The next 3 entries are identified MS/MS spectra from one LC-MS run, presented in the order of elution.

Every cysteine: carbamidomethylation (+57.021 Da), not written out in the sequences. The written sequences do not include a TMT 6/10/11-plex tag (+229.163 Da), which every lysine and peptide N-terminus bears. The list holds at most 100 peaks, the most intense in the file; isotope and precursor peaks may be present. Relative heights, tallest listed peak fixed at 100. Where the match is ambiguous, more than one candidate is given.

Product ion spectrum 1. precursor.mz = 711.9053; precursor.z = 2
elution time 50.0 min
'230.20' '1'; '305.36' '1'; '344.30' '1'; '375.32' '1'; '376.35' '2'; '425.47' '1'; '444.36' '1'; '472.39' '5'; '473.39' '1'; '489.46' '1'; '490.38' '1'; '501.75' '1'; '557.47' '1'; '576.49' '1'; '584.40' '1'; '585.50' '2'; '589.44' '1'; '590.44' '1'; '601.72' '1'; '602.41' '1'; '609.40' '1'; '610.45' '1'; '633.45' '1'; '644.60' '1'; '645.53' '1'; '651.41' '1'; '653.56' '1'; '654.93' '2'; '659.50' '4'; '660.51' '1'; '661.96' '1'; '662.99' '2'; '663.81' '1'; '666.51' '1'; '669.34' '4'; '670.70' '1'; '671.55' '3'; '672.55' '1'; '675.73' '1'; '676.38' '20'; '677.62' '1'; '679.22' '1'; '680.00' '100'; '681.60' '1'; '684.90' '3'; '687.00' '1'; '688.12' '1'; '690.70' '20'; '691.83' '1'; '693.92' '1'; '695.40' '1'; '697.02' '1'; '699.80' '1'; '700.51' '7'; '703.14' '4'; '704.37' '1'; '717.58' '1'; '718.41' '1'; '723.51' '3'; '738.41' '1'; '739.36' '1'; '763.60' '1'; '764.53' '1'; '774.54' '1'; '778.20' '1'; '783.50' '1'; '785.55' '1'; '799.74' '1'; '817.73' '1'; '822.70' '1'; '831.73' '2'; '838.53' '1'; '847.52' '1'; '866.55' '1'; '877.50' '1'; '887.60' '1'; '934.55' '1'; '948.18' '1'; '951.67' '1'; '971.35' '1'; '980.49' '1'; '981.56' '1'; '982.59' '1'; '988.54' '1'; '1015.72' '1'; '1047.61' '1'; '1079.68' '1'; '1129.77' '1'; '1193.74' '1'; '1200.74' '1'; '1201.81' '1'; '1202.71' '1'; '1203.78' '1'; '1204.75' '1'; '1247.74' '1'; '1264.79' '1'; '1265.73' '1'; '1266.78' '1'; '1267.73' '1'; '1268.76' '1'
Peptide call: NQIDM[+15.9949]SLK, probability 85%
Bond coverage: 1 of 7 | Organism: Homo sapiens | Measured neutral mass: 1421.796 Da | Stretches of unproven order: N1-D4, M5-K8
Matched peaks: 723.51 y4, 700.51 b4, 703.14 precursor-H2O²⁺

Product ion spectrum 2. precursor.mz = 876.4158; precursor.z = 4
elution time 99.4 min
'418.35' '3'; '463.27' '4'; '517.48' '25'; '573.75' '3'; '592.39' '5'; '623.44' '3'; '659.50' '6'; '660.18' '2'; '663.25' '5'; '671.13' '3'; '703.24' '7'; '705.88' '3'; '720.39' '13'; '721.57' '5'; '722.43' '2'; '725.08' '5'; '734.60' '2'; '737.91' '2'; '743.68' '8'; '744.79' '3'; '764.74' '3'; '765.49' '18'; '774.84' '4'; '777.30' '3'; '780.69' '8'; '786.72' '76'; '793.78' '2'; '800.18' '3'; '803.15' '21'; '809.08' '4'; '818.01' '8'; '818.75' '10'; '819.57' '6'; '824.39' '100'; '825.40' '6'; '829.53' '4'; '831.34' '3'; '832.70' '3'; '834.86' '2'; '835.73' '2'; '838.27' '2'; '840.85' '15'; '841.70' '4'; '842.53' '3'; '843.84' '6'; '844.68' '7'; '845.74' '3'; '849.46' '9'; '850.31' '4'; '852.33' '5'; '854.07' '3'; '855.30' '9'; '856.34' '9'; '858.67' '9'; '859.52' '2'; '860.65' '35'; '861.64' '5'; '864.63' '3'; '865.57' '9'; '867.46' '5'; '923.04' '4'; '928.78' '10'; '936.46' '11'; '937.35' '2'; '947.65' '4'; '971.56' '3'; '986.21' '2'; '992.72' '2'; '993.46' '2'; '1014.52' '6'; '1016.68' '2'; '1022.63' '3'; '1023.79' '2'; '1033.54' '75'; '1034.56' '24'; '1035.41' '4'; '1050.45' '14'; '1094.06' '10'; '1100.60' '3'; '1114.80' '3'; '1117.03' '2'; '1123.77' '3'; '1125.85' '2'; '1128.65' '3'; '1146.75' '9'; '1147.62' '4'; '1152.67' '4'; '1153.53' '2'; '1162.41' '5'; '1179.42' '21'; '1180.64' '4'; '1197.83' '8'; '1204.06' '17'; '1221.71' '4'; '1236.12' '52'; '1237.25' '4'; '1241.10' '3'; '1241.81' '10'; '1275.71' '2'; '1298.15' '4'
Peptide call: TSPCSM[+15.9949]ISAHSPRPLSCLELPSEGAEGSGSR, probability 99%
Bond coverage: 12 of 30 | Organism: Homo sapiens | Measured neutral mass: 3501.634 Da | Stretches of unproven order: T1-S2, P3-M6, A9-S11, P12-E19, G24-A25, G27-R31
Matched peaks: 463.27 y5, 592.39 y6, 720.39 y8, 849.46 y9, 936.46 y10, 1033.54 y11, 517.48 y11²⁺, 1146.75 y12, 1050.45 y20²⁺, 1197.83 y23²⁺, 865.57 y25³⁺, 418.35 b2, 1022.63 b7, 1179.42 b19²⁺, 786.72 b19³⁺, 824.39 b20³⁺, 928.78 b23³⁺, 721.57 y8 isotope, 850.31 y9 isotope, 937.35 y10 isotope, 1023.79 b7 isotope, 1034.56 y11 isotope, 1147.62 y12 isotope

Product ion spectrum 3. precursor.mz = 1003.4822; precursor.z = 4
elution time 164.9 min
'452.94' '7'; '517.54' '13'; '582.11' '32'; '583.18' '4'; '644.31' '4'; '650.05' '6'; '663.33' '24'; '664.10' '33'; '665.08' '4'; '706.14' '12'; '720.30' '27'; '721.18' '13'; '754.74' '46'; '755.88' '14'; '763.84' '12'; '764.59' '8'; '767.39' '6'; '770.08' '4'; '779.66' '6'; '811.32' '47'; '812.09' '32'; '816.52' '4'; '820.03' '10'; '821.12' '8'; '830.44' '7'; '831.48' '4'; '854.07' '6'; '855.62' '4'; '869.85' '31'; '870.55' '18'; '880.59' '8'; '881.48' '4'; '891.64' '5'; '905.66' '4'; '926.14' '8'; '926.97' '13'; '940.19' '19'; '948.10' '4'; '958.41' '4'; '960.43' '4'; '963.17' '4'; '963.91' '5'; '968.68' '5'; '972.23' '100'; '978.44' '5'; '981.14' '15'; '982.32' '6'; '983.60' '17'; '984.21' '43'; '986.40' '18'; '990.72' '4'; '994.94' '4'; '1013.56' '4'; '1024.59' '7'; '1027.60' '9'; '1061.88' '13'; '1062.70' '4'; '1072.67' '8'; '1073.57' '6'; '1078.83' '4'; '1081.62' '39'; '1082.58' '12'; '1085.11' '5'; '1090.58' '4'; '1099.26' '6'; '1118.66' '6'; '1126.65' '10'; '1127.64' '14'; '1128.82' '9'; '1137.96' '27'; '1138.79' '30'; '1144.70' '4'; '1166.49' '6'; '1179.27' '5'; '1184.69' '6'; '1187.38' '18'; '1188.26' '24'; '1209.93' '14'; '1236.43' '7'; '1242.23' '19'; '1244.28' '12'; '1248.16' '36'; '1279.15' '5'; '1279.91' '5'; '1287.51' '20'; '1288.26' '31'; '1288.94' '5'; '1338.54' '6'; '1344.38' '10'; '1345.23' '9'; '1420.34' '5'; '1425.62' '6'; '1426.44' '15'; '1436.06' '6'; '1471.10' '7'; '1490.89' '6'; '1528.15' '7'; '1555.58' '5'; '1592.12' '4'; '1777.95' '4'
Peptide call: CLYTHEEYISLVLNSGSGLSHDYANQSVQEDPR, probability 99%
Bond coverage: 12 of 32 | Organism: Homo sapiens | Measured neutral mass: 4009.900 Da | Stretches of unproven order: C1-T4, H5-E6, N14-N25, S27-V28, Q29-R33
Matched peaks: 644.31 y5, 830.44 y7, 958.41 y8, 1137.96 y21²⁺, 1187.38 y22²⁺, 1287.51 y24²⁺, 767.39 b4, 517.54 b6²⁺, 582.11 b7²⁺, 663.33 b8²⁺, 720.30 b9²⁺, 763.84 b10²⁺, 820.03 b11²⁺, 869.85 b12²⁺, 926.14 b13²⁺, 1072.67 y9 or y20-NH3²⁺, 831.48 y7 isotope

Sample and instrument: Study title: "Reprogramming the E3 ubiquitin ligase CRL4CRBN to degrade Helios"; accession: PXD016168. The sample derives from Homo sapiens. Recorded for this sample: run type: fraction series; strain: Jurkat; material: cells; health: T-cell acute lymphoblastic leukemia cell line; time: 4 hours; tmt channels: vehicle (DMSO) x3, ALV1 1 µM, ALV2 1 µM; fraction: 13. Proteins were subjected to digestion with trypsin. Instrument: Orbitrap Fusion Lumos, CID. Fragment tolerance: 0.5 m/z.